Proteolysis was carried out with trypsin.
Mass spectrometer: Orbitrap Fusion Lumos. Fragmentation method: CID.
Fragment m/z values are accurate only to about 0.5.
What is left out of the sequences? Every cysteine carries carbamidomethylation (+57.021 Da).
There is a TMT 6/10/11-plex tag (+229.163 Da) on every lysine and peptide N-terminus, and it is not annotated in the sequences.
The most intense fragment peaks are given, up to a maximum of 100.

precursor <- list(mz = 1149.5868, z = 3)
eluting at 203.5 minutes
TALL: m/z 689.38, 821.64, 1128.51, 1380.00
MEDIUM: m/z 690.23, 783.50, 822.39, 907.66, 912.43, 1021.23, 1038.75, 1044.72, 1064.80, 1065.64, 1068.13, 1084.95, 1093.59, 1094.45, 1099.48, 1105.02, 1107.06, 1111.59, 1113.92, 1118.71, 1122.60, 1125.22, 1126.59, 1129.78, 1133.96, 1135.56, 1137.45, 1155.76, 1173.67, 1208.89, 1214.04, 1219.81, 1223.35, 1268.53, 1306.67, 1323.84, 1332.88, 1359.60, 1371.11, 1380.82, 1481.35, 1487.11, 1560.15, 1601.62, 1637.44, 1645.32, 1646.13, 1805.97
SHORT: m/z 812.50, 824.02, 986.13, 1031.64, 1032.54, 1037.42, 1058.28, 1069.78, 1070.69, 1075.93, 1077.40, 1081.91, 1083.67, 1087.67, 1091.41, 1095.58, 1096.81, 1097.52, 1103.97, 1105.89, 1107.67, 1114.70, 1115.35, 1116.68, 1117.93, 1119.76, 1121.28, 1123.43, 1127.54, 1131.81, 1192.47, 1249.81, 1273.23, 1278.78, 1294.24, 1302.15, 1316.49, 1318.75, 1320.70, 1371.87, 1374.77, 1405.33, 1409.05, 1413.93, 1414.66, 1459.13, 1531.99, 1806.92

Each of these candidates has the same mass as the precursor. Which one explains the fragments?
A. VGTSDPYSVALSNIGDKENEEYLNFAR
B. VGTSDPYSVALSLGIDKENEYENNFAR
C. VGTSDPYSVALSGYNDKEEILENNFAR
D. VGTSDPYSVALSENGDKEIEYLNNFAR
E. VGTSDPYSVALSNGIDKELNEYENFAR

A, sequence VGTSDPYSVALSNIGDKENEEYLNFAR. A count of matched b and y ions gives 19 for A, 12 for B, 12 for C, 11 for D and 13 for E.

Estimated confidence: 0.99
Peaks accounted for:
mz,ion
689.38,b5
690.23,b5 M+1
783.50,y6
821.64,y11++
912.43,y7
1064.80,y16++
1135.56,b9
1268.53,b20++
1332.88,b21++
1371.11,y22-NH3++ or y22-H2O++
1380.00,y22++
1560.15,y26++
1805.97,b16
1806.92,b16 M+1